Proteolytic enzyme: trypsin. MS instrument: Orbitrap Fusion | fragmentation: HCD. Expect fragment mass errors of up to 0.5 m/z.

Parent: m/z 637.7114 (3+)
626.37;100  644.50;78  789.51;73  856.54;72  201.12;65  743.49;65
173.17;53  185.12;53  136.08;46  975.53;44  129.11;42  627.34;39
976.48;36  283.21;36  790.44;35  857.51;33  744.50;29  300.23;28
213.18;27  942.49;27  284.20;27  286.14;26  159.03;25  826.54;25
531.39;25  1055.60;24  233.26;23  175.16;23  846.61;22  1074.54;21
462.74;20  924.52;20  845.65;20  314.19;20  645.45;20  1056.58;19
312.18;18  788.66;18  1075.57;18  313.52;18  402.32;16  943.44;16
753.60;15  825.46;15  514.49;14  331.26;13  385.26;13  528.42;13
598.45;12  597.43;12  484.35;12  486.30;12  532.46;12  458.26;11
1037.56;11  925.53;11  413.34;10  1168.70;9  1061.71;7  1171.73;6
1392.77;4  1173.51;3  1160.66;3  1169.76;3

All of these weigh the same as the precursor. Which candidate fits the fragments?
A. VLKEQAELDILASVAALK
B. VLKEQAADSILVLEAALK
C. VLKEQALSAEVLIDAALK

B (VLKEQAADSILVLEAALK). The b and y ions that match come to 6 for A, 14 for B and 8 for C.

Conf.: 99%
Identified fragments: 129.11: y1-H2O | 185.12: a2 | 213.18: b2 | 314.19: y3-NH3 | 331.26: y3 | 385.26: y4-NH3 | 402.32: y4 | 462.74: b9-H2O++ | 528.42: b10++ | 531.39: y5 | 532.46: y5 isotope | 598.45: b5 | 644.50: y6 | 645.45: y6 isotope | 743.49: y7 | 744.50: y7 isotope | 826.54: b16++ | 856.54: y8 | 857.51: y8 isotope | 924.52: b9-H2O | 925.53: b9-H2O isotope | 942.49: b9 | 943.44: b9 isotope | 1037.56: b10-H2O | 1055.60: b10 | 1056.58: b10 isotope | 1168.70: b11 | 1169.76: b11 isotope | 1171.73: y11